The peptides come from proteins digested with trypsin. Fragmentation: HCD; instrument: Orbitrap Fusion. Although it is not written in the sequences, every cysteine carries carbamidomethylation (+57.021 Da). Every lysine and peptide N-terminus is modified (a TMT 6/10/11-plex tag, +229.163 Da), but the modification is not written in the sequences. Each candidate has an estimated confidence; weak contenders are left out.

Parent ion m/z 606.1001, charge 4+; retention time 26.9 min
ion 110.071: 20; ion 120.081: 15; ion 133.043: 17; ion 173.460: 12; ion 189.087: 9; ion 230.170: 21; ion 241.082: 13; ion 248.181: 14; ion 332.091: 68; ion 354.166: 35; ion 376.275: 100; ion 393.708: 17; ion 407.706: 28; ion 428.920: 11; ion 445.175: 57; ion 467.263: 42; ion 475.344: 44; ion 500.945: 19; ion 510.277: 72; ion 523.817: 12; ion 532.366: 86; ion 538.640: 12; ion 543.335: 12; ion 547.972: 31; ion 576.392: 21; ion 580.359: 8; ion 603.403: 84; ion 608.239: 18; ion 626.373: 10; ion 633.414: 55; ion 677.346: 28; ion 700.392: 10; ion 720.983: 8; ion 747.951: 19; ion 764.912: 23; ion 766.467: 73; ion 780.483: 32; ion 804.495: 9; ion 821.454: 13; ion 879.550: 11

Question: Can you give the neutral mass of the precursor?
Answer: 2420.371 Da; that is (m/z − 1.00728) times 4.

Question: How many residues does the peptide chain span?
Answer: Length: 16 residues.

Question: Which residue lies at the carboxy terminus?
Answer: K, that is, lysine.

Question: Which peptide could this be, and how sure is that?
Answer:
  EFGGGHIKDELFGTVK (prob. 0.99)

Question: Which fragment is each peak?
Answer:
110.071,imm(H)
120.081,imm(F)
230.170,cleaved tag
376.275,y1
407.706,b6^2+
428.920,b8^3+
467.263,b9^3+
475.344,y2
510.277,b10^3+
547.972,b11^3+
576.392,y3
633.414,y4
677.346,b5
700.392,b9^2+
747.951,y9^2+
764.912,b10^2+
780.483,y5
804.495,y10^2+
821.454,b11^2+

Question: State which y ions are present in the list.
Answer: y1, y2, y3, y4, y5, y9 and y10.

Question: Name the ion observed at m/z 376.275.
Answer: It is y1 at m/z 376.275: the last residue (K), charge 1+.